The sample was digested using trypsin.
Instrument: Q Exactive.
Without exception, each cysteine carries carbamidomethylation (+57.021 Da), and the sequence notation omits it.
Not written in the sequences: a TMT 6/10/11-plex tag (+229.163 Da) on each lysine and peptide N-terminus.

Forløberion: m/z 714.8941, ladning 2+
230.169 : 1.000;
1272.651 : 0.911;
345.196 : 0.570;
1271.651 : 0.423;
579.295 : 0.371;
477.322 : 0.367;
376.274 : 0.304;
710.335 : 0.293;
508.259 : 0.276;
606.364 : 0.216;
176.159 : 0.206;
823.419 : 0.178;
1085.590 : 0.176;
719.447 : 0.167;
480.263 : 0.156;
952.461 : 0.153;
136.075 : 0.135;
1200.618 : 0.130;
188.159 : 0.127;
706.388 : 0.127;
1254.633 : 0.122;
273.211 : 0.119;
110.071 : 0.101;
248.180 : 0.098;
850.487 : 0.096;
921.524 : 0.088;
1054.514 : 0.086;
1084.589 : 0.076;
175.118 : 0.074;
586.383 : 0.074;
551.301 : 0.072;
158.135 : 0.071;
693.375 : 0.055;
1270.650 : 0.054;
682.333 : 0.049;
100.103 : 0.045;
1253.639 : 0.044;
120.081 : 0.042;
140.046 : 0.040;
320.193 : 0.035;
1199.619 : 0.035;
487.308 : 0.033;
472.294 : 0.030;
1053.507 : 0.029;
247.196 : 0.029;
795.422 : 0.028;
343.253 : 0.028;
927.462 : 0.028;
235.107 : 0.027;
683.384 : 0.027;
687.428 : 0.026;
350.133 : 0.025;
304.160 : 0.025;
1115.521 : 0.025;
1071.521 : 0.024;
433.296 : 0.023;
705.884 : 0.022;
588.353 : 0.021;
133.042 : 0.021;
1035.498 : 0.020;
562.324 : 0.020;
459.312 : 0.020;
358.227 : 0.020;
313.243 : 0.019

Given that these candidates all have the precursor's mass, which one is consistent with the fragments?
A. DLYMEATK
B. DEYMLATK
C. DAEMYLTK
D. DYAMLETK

D: DYAMLETK.

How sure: confident, 99%
Peak annotations: tag ion at 230.169 | b(1) at 345.196 | b(3) at 579.295 | y(2) at 477.322 | y(1) at 376.274 | b(4) at 710.335 | b(2) at 508.259 | y(3) at 606.364 | b(5) at 823.419 | y(4) at 719.447 | a(2) at 480.263 | b(6) at 952.461 | imm(Y) at 136.075 | y(5) at 850.487 | y(6) at 921.524 | y(7) at 1084.589 | a(3) at 551.301 | b(7) at 1053.507 | a(5) at 795.422 | internal YA at 235.107 | parent-H2O²⁺ at 705.884 | y(3)-H2O at 588.353 | b(7)-H2O at 1035.498 | y(2)-H2O at 459.312